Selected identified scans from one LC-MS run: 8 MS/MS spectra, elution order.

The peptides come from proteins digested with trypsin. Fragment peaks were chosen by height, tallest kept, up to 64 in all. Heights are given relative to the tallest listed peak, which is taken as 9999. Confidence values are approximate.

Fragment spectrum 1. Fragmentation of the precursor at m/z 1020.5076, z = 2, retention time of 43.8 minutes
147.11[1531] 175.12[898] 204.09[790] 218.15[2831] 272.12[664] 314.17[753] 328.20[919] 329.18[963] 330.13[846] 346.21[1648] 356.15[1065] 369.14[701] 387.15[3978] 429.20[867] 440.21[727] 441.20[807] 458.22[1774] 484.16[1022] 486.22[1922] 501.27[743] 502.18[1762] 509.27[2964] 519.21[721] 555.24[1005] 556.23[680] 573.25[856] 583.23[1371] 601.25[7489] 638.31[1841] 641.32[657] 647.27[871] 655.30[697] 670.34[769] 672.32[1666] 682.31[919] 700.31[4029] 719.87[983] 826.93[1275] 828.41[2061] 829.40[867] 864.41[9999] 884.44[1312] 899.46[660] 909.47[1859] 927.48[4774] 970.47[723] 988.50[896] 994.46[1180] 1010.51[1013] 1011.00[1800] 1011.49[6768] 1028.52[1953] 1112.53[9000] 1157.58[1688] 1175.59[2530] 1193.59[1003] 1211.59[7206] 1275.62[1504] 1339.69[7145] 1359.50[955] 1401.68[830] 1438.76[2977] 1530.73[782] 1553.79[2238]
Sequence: VGDDVDVKVTFPEEYQAK selected as M+1
Probability correct: 99%
Elemental formula: C91H139N21O32
Calculated monoisotopic mass: 2037.9895 Da
Matched intensity: 86%
Precursor neutral mass: 2039.001 Da (M+1 peak)
Peak assignments:
147.11[1531][y1+] 175.12[898][?] 204.09[790][?] 218.15[2831][y2+] 272.12[664][b3+] 314.17[753][internal-VDV] 328.20[919][y3-H2O+] 329.18[963][y3-NH3+] 330.13[846][internal-DDV] 346.21[1648][y3+] 356.15[1065][internal-PEE] 369.14[701][b4-H2O+] 387.15[3978][b4+] 429.20[867][internal-DVDV] 440.21[727][?] 441.20[807][?] 458.22[1774][a5+] 484.16[1022][?] 486.22[1922][b5+] 501.27[743][?] 502.18[1762][?] 509.27[2964][y4+] 519.21[721][internal-PEEY] 555.24[1005][?] 556.23[680][?] 573.25[856][a6+] 583.23[1371][b6-H2O+] 601.25[7489][b6+] 638.31[1841][y5+] 641.32[657][?] 647.27[871][?] 655.30[697][?] 670.34[769][y11++] 672.32[1666][a7+] 682.31[919][b7-H2O+] 700.31[4029][b7+] 719.87[983][?] 826.93[1275][y14++] 828.41[2061][b8+] 829.40[867][?] 864.41[9999][y7+] 884.44[1312][y15++] 899.46[660][?] 909.47[1859][b9-H2O+] 927.48[4774][b9+] 970.47[723][y17++] 988.50[896][?] 994.46[1180][?] 1010.51[1013][b10-H2O+] 1011.00[1800][parent-H2O++] 1011.49[6768][y8+] 1028.52[1953][b10+] 1112.53[9000][y9+] 1157.58[1688][b11-H2O+] 1175.59[2530][b11+] 1193.59[1003][y10-H2O+] 1211.59[7206][y10+] 1275.62[1504][?] 1339.69[7145][y11+] 1359.50[955][?] 1401.68[830][b13+] 1438.76[2977][y12+] 1530.73[782][b14+] 1553.79[2238][y13+]

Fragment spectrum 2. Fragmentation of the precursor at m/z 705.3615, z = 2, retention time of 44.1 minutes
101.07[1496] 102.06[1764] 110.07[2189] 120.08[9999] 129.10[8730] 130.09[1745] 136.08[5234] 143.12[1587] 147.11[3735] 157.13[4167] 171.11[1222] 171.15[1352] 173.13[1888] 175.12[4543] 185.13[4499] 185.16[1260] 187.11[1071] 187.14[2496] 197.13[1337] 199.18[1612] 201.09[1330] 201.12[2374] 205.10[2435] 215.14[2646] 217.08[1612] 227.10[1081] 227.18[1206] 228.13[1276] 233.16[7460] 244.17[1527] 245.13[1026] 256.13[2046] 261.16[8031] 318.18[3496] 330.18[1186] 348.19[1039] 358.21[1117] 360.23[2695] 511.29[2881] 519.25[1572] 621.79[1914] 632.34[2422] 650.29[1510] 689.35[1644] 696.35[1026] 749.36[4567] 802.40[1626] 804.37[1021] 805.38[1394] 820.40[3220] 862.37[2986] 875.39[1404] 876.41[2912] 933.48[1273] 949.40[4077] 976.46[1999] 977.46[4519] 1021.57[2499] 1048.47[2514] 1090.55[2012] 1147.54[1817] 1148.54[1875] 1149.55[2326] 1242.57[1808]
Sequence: FGILTADGEVQEK selected as M+3
Probability correct: 85%
Elemental formula: C62H99N15O22
Calculated monoisotopic mass: 1405.7089 Da
Matched intensity: 27%
Precursor neutral mass: 1408.708 Da (M+3 peak)
Peak assignments:
101.07[1496][imm. Q] 102.06[1764][imm. E] 110.07[2189][?] 120.08[9999][imm. F] 129.10[8730][y1-H2O+] 130.09[1745][y1-NH3+] 136.08[5234][?] 143.12[1587][?] 147.11[3735][y1+] 157.13[4167][?] 171.11[1222][?] 171.15[1352][?] 173.13[1888][?] 175.12[4543][?] 185.13[4499][?] 185.16[1260][?] 187.11[1071][?] 187.14[2496][?] 197.13[1337][?] 199.18[1612][?] 201.09[1330][?] 201.12[2374][?] 205.10[2435][b2+] 215.14[2646][?] 217.08[1612][?] 227.10[1081][?] 227.18[1206][?] 228.13[1276][?] 233.16[7460][?] 244.17[1527][?] 245.13[1026][?] 256.13[2046][?] 261.16[8031][?] 318.18[3496][b3+] 330.18[1186][?] 348.19[1039][?] 358.21[1117][?] 360.23[2695][?] 511.29[2881][?] 519.25[1572][?] 621.79[1914][?] 632.34[2422][?] 650.29[1510][?] 689.35[1644][y6+] 696.35[1026][?] 749.36[4567][?] 802.40[1626][?] 804.37[1021][y7+] 805.38[1394][y7+ isotope] 820.40[3220][?] 862.37[2986][?] 875.39[1404][?] 876.41[2912][?] 933.48[1273][?] 949.40[4077][?] 976.46[1999][y9+] 977.46[4519][y9+ isotope] 1021.57[2499][?] 1048.47[2514][?] 1090.55[2012][?] 1147.54[1817][?] 1148.54[1875][?] 1149.55[2326][?] 1242.57[1808][?]

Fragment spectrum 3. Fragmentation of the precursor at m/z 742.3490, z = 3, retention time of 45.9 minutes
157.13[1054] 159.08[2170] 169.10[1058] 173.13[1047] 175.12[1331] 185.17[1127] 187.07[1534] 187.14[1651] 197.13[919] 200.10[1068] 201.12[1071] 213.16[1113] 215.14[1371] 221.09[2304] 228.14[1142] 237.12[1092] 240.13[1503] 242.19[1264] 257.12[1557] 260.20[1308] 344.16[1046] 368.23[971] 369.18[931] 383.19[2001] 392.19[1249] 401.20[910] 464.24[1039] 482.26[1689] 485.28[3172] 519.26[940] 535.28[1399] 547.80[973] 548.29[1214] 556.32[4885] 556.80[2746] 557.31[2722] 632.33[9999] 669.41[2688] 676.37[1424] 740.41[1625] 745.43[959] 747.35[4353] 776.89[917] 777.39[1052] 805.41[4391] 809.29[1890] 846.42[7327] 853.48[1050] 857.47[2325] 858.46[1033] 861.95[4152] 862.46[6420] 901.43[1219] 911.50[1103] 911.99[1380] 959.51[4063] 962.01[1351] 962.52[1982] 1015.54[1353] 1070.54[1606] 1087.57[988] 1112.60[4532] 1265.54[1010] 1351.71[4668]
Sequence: SAAEDGYDISGAQIVDPATSEK selected as M+1
Probability correct: 90%
Elemental formula: C93H146N24O39
Calculated monoisotopic mass: 2223.0179 Da
Matched intensity: 31%
Precursor neutral mass: 2224.025 Da (M+1 peak)
Peak assignments:
157.13[1054][?] 159.08[2170][b2+] 169.10[1058][?] 173.13[1047][?] 175.12[1331][?] 185.17[1127][?] 187.07[1534][?] 187.14[1651][?] 197.13[919][?] 200.10[1068][?] 201.12[1071][?] 213.16[1113][?] 215.14[1371][?] 221.09[2304][?] 228.14[1142][?] 237.12[1092][?] 240.13[1503][?] 242.19[1264][?] 257.12[1557][internal-GAQ] 260.20[1308][?] 344.16[1046][internal-SGAQ] 368.23[971][?] 369.18[931][?] 383.19[2001][internal-VDPA] 392.19[1249][?] 401.20[910][?] 464.24[1039][y4+] 482.26[1689][?] 485.28[3172][?] 519.26[940][?] 535.28[1399][y5+] 547.80[973][?] 548.29[1214][?] 556.32[4885][?] 556.80[2746][?] 557.31[2722][?] 632.33[9999][y6+] 669.41[2688][?] 676.37[1424][?] 740.41[1625][?] 745.43[959][?] 747.35[4353][y7+] 776.89[917][?] 777.39[1052][?] 805.41[4391][?] 809.29[1890][b8+] 846.42[7327][y8+] 853.48[1050][?] 857.47[2325][?] 858.46[1033][?] 861.95[4152][?] 862.46[6420][?] 901.43[1219][?] 911.50[1103][?] 911.99[1380][?] 959.51[4063][y9+] 962.01[1351][?] 962.52[1982][?] 1015.54[1353][?] 1070.54[1606][y10-NH3+] 1087.57[988][y10+] 1112.60[4532][?] 1265.54[1010][b13+] 1351.71[4668][?]

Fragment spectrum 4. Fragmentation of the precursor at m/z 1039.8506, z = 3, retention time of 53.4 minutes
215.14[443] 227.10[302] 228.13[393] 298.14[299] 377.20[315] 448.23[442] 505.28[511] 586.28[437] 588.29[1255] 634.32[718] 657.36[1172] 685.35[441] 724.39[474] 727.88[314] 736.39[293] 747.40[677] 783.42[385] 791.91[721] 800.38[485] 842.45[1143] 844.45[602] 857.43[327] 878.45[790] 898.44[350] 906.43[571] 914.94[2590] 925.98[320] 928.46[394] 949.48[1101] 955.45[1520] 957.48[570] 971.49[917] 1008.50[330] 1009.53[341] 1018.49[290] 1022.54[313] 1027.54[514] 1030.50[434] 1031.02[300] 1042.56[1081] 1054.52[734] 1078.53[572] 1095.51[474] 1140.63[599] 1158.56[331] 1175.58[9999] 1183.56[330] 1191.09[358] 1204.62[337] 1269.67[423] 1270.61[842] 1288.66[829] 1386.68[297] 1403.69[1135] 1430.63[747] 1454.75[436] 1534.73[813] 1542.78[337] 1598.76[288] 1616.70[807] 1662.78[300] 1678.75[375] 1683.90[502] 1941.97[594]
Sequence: AKEDAAVDKVIENAQMDIPEAMIETQTR selected as M+1
Probability correct: 99%
Elemental formula: C130H218N36O48S2
Calculated monoisotopic mass: 3115.5166 Da
Matched intensity: 65%
Precursor neutral mass: 3116.530 Da (M+1 peak)
Peak assignments:
215.14[443][?] 227.10[302][internal-PE] 228.13[393][?] 298.14[299][internal-PEA] 377.20[315][?] 448.23[442][?] 505.28[511][y4+] 586.28[437][b6+] 588.29[1255][y10++] 634.32[718][y5+] 657.36[1172][a7+] 685.35[441][b7+] 724.39[474][?] 727.88[314][b14++] 736.39[293][?] 747.40[677][y6+] 783.42[385][?] 791.91[721][b15++] 800.38[485][b8+] 842.45[1143][?] 844.45[602][?] 857.43[327][b16++] 878.45[790][y7+] 898.44[350][?] 906.43[571][b17-NH3++] 914.94[2590][b17++] 925.98[320][?] 928.46[394][b9+] 949.48[1101][y8+] 955.45[1520][?] 957.48[570][?] 971.49[917][b18++] 1008.50[330][?] 1009.53[341][b10-H2O+] 1018.49[290][?] 1022.54[313][?] 1027.54[514][b10+] 1030.50[434][?] 1031.02[300][?] 1042.56[1081][?] 1054.52[734][?] 1078.53[572][y9+] 1095.51[474][?] 1140.63[599][b11+] 1158.56[331][y10-NH3+] 1175.58[9999][y10+] 1183.56[330][?] 1191.09[358][?] 1204.62[337][?] 1269.67[423][b12+] 1270.61[842][?] 1288.66[829][y11+] 1386.68[297][?] 1403.69[1135][y12+] 1430.63[747][?] 1454.75[436][b14+] 1534.73[813][y13+] 1542.78[337][?] 1598.76[288][?] 1616.70[807][?] 1662.78[300][y14+] 1678.75[375][?] 1683.90[502][?] 1941.97[594][b18+]

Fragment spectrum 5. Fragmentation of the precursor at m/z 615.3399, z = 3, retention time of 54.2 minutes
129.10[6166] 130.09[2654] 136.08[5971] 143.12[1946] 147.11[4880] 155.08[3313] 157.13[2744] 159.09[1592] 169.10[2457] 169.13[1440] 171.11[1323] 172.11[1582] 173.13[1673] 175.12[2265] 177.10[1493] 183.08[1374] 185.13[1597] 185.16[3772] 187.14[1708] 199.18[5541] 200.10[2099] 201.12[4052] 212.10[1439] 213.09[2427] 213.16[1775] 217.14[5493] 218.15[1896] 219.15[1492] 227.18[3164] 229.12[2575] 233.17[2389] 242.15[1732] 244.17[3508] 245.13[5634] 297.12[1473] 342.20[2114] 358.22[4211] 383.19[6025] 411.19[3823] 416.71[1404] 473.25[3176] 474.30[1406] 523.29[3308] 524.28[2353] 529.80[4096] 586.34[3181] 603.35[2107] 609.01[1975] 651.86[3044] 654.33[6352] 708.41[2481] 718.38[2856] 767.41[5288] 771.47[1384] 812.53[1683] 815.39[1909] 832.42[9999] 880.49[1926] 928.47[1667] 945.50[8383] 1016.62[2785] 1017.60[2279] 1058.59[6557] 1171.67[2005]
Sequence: QADIIMILINDEKQAK selected as M+1
Probability correct: 99%
Elemental formula: C80H139N21O26S
Calculated monoisotopic mass: 1841.9921 Da
Matched intensity: 68%
Precursor neutral mass: 1842.998 Da (M+1 peak)
Peak assignments:
129.10[6166][y1-H2O+] 130.09[2654][y1-NH3+] 136.08[5971][?] 143.12[1946][?] 147.11[4880][y1+] 155.08[3313][?] 157.13[2744][?] 159.09[1592][?] 169.10[2457][?] 169.13[1440][?] 171.11[1323][?] 172.11[1582][a2+] 173.13[1673][?] 175.12[2265][?] 177.10[1493][?] 183.08[1374][b2-NH3+] 185.13[1597][?] 185.16[3772][?] 187.14[1708][?] 199.18[5541][internal-II-CO] 200.10[2099][b2+] 201.12[4052][y2-NH3+] 212.10[1439][?] 213.09[2427][?] 213.16[1775][?] 217.14[5493][internal-IM-CO] 218.15[1896][y2+] 219.15[1492][?] 227.18[3164][internal-II] 229.12[2575][internal-DI] 233.17[2389][?] 242.15[1732][?] 244.17[3508][?] 245.13[5634][internal-IM] 297.12[1473][b3-H2O+] 342.20[2114][internal-DII] 358.22[4211][internal-IIM] 383.19[6025][?] 411.19[3823][b4-NH3+] 416.71[1404][y7++] 473.25[3176][y8++] 474.30[1406][y4+] 523.29[3308][b5-H2O+] 524.28[2353][b5-NH3+] 529.80[4096][y9++] 586.34[3181][y10++] 603.35[2107][y5+] 609.01[1975][parent-H2O+++] 651.86[3044][y11++] 654.33[6352][b6-H2O+] 708.41[2481][y12++] 718.38[2856][y6+] 767.41[5288][b7-H2O+] 771.47[1384][?] 812.53[1683][?] 815.39[1909][y7-NH3+] 832.42[9999][y7+] 880.49[1926][b8-H2O+] 928.47[1667][y8-NH3+] 945.50[8383][y8+] 1016.62[2785][?] 1017.60[2279][?] 1058.59[6557][y9+] 1171.67[2005][y10+]

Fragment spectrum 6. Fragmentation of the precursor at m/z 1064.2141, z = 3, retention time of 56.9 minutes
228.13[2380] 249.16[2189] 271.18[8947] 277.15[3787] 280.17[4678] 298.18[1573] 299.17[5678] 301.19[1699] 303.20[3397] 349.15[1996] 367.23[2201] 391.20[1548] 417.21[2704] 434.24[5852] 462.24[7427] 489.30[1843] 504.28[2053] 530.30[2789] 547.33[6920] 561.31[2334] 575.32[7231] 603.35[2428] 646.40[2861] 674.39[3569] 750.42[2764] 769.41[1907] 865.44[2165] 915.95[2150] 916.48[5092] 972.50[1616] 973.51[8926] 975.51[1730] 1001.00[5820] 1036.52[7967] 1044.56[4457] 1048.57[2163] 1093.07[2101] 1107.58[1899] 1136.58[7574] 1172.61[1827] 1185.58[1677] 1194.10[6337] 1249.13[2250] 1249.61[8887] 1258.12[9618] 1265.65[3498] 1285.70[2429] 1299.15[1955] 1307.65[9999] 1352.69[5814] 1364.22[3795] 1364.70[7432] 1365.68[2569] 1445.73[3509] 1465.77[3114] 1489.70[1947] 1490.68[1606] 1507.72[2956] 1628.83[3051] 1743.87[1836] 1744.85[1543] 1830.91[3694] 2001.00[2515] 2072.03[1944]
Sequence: AGGIYLVQDSIAGLSDYLSGTNKDFSNVGVK selected as M+2
Probability correct: 98%
Elemental formula: C141H222N36O48
Calculated monoisotopic mass: 3187.6037 Da
Matched intensity: 73%
Precursor neutral mass: 3189.620 Da (M+2 peak)
Peak assignments:
228.13[2380][internal-VQ] 249.16[2189][internal-IY-CO] 271.18[8947][a4+] 277.15[3787][internal-IY] 280.17[4678][?] 298.18[1573][?] 299.17[5678][b4+] 301.19[1699][?] 303.20[3397][y3+] 349.15[1996][internal-FSN] 367.23[2201][?] 391.20[1548][internal-KDF] 417.21[2704][?] 434.24[5852][a5+] 462.24[7427][b5+] 489.30[1843][?] 504.28[2053][internal-YLVQ] 530.30[2789][?] 547.33[6920][a6+] 561.31[2334][?] 575.32[7231][b6+] 603.35[2428][y6+] 646.40[2861][a7+] 674.39[3569][b7+] 750.42[2764][y7+] 769.41[1907][?] 865.44[2165][y8+] 915.95[2150][y17++] 916.48[5092][?] 972.50[1616][y18++] 973.51[8926][?] 975.51[1730][y9-H2O+] 1001.00[5820][y19++] 1036.52[7967][y20++] 1044.56[4457][?] 1048.57[2163][?] 1093.07[2101][y21++] 1107.58[1899][y10+] 1136.58[7574][y22++] 1172.61[1827][?] 1185.58[1677][y23-NH3++] 1194.10[6337][y23++] 1249.13[2250][y24-H2O++] 1249.61[8887][y24-NH3++] 1258.12[9618][y24++] 1265.65[3498][y12+] 1285.70[2429][?] 1299.15[1955][y25-NH3++] 1307.65[9999][y25++] 1352.69[5814][y13+] 1364.22[3795][y26++] 1364.70[7432][?] 1365.68[2569][?] 1445.73[3509][y27++] 1465.77[3114][y14+] 1489.70[1947][?] 1490.68[1606][?] 1507.72[2956][?] 1628.83[3051][y15+] 1743.87[1836][y16+] 1744.85[1543][?] 1830.91[3694][y17+] 2001.00[2515][y19+] 2072.03[1944][y20+]

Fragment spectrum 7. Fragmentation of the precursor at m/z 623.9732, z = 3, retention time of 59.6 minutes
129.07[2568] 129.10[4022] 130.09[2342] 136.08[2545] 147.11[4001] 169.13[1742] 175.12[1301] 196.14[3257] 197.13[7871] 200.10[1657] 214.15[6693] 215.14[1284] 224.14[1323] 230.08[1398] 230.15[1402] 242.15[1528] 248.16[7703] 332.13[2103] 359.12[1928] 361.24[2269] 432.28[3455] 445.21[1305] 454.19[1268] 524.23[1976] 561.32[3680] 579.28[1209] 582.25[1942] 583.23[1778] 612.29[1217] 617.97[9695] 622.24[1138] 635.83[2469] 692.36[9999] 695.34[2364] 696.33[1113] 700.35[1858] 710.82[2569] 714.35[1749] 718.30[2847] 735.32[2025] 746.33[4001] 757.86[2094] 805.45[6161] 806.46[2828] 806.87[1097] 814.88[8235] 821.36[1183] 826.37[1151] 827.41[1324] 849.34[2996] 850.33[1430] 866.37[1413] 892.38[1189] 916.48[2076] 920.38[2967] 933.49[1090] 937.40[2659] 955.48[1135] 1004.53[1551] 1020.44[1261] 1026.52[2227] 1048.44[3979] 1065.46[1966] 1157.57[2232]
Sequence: QINDEIMAQIMEAITK and a sodium ion in place of a proton (+21.982 Da), position not fixed by the fragments
Probability correct: 90%
Precursor neutral mass: 1868.898 Da
Peak assignments:
129.07[2568][?] 129.10[4022][y1-H2O+] 130.09[2342][y1-NH3+] 136.08[2545][?] 147.11[4001][y1+] 169.13[1742][?] 175.12[1301][?] 196.14[3257][?] 197.13[7871][internal-IT-H2O] 200.10[1657][internal-AQ] 214.15[6693][a2+] 215.14[1284][internal-IT] 224.14[1323][b2-H2O+] 230.08[1398][internal-ND] 230.15[1402][y2-H2O+] 242.15[1528][b2+] 248.16[7703][y2+] 332.13[2103][internal-MEA] 359.12[1928][?] 361.24[2269][y3+] 432.28[3455][y4+] 445.21[1305][internal-IMEA] 454.19[1268][b4-NH3+] 524.23[1976][?] 561.32[3680][y5+] 579.28[1209][?] 582.25[1942][?] 583.23[1778][?] 612.29[1217][?] 617.97[9695][parent-H2O+++] 622.24[1138][b5+] 635.83[2469][?] 692.36[9999][y6+] 695.34[2364][?] 696.33[1113][?] 700.35[1858][y12++] 710.82[2569][?] 714.35[1749][?] 718.30[2847][b6-NH3+] 735.32[2025][b6+] 746.33[4001][?] 757.86[2094][y13++] 805.45[6161][y7+] 806.46[2828][?] 806.87[1097][?] 814.88[8235][y14++] 821.36[1183][?] 826.37[1151][?] 827.41[1324][?] 849.34[2996][b7-NH3+] 850.33[1430][?] 866.37[1413][b7+] 892.38[1189][?] 916.48[2076][y8-NH3+] 920.38[2967][b8-NH3+] 933.49[1090][?] 937.40[2659][b8+] 955.48[1135][?] 1004.53[1551][y9+] 1020.44[1261][?] 1026.52[2227][?] 1048.44[3979][b9-NH3+] 1065.46[1966][b9+] 1157.57[2232][?]

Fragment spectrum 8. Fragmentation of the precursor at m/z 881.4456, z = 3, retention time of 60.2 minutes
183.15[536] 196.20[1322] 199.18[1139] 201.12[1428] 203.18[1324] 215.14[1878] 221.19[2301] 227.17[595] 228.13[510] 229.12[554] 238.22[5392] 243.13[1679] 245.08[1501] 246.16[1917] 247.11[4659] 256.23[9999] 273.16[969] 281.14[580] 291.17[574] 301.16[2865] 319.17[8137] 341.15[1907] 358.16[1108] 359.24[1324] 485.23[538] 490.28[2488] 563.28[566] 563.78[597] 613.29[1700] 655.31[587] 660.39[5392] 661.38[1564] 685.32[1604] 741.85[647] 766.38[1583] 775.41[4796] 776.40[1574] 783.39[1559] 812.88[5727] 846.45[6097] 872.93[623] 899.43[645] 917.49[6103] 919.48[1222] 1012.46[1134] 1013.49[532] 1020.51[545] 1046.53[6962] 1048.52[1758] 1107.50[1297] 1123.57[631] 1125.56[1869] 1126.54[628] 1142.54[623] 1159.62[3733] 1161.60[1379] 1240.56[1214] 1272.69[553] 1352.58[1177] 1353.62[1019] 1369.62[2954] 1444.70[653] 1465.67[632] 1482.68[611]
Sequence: IENQQGIDNIDEIIEAADGIMIAR selected as M+1
Probability correct: 99%
Elemental formula: C111H185N31O41S
Calculated monoisotopic mass: 2640.3065 Da
Matched intensity: 50%
Precursor neutral mass: 2641.315 Da (M+1 peak)
Peak assignments:
183.15[536][?] 196.20[1322][?] 199.18[1139][internal-II-CO] 201.12[1428][internal-ID-CO] 203.18[1324][?] 215.14[1878][a2+] 221.19[2301][?] 227.17[595][internal-II] 228.13[510][internal-NI] 229.12[554][internal-ID] 238.22[5392][?] 243.13[1679][b2+] 245.08[1501][internal-DE] 246.16[1917][y2+] 247.11[4659][?] 256.23[9999][?] 273.16[969][?] 281.14[580][?] 291.17[574][?] 301.16[2865][?] 319.17[8137][?] 341.15[1907][?] 358.16[1108][internal-IDE] 359.24[1324][y3+] 485.23[538][b4+] 490.28[2488][y4+] 563.28[566][?] 563.78[597][?] 613.29[1700][b5+] 655.31[587][?] 660.39[5392][y6+] 661.38[1564][?] 685.32[1604][?] 741.85[647][?] 766.38[1583][b7-NH3+] 775.41[4796][y7+] 776.40[1574][?] 783.39[1559][b7+] 812.88[5727][?] 846.45[6097][y8+] 872.93[623][?] 899.43[645][?] 917.49[6103][y9+] 919.48[1222][?] 1012.46[1134][b9+] 1013.49[532][?] 1020.51[545][?] 1046.53[6962][y10+] 1048.52[1758][?] 1107.50[1297][?] 1123.57[631][?] 1125.56[1869][b10+] 1126.54[628][?] 1142.54[623][?] 1159.62[3733][y11+] 1161.60[1379][?] 1240.56[1214][b11+] 1272.69[553][y12+] 1352.58[1177][b12-NH3+] 1353.62[1019][?] 1369.62[2954][b12+] 1444.70[653][?] 1465.67[632][b13-NH3+] 1482.68[611][b13+]